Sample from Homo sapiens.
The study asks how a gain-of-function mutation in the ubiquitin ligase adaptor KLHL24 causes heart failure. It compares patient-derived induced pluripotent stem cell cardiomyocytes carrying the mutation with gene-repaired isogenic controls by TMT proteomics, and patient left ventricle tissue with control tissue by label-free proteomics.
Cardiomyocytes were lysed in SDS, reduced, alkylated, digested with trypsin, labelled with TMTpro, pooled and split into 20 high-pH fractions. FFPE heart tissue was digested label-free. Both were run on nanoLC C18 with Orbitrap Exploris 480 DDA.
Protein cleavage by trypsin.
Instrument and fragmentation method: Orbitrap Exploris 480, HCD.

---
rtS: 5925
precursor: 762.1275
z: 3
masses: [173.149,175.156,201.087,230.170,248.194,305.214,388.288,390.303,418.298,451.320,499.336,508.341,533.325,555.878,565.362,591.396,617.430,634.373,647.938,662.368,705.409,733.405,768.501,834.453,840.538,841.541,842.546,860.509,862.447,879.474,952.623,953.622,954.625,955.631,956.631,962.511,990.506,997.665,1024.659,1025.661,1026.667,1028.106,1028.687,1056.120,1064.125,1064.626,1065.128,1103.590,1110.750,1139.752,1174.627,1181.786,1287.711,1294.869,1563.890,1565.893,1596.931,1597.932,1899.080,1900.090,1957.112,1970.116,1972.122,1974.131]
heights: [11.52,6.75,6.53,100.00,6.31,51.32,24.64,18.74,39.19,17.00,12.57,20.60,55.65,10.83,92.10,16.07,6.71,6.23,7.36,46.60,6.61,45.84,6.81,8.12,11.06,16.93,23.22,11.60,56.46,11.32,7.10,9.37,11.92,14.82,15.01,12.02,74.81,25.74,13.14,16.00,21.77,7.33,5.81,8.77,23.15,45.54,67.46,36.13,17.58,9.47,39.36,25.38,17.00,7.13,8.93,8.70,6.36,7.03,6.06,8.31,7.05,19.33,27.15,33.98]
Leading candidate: [+304.2071]-LDEAEQLALK[+304.2071]GGK[+304.2071] [weak]; else [+304.2071]-LDEAEQIALK[+304.2071]GGK[+304.2071] [weak]
Leucine and isoleucine cannot be told apart here.
Matched peaks (top candidate): [(451.320, "y1"), (508.341, "y2"), (565.362, "y3"), (997.665, "y4"), (499.336, "y4++"), (1110.750, "y5"), (555.878, "y5++"), (1181.786, "y6"), (591.396, "y6++"), (1294.869, "y7"), (647.938, "y7++"), (418.298, "b1"), (533.325, "b2"), (662.368, "b3"), (733.405, "b4"), (862.447, "b5"), (990.506, "b6"), (1103.590, "b7"), (1174.627, "b8"), (1287.711, "b9"), (860.509, "b10++"), (390.303, "a1"), (634.373, "a3"), (705.409, "a4"), (834.453, "a5"), (962.511, "a6"), (201.087, "internal EA"), (617.430, "internal ALK[+304.2071]"), (305.214, "whole tag")]